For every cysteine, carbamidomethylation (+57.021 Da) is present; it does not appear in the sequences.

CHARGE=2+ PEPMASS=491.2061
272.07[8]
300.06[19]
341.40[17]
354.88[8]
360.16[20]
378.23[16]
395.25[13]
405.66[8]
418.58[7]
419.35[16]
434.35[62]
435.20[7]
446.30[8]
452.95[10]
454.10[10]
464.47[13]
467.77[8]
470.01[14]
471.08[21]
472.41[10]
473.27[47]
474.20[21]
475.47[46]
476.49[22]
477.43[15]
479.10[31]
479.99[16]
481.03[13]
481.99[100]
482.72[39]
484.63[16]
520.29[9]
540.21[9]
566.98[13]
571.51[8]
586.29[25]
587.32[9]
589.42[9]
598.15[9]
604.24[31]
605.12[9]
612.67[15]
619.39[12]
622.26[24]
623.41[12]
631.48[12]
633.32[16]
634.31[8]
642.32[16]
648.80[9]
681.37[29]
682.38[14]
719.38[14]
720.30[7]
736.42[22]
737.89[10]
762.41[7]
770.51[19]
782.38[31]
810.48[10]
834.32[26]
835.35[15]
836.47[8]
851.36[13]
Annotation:
- 378.23: y3 +DDE
- 622.26: y5 +DE
- 360.16: b3 +FIV
- 475.47: b4 +D
- 604.24: b5 +E
- 719.38: b6 +D
- 586.29: b5-H2O
- 834.32: y7 or b7
- 481.99: precursor-H2O++
- 587.32: b5-H2O iso1
- 605.12: b5 iso1
- 623.41: y5 iso1
- 720.30: b6 iso1
Match: FIVDEDDE
Est. probability: 95%
Mods: none | Molecular formula: C42H60N8O19 | Calculated mass: 980.3975 Da | Matched intensity: 30% | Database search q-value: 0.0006 | Protein match: Photosystem II 22 kDa protein, chloroplastic (KP509_36G021200, A0A8T2QA93) | Position in protein: 262-269 | Taxon: Ceratopteris richardii | Measured neutral mass: 980.398 Da

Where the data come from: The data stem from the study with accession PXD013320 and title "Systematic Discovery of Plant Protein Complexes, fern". The biological material was derived from Ceratopteris richardii. Conditions of this sample: run type: fraction series; material: frond extract; extract: native extract, size exclusion chromatography. Proteolysis was carried out with trypsin. The mass spectrometer was Orbitrap Fusion. Fragment masses are of low resolution, good to about 0.5 m/z.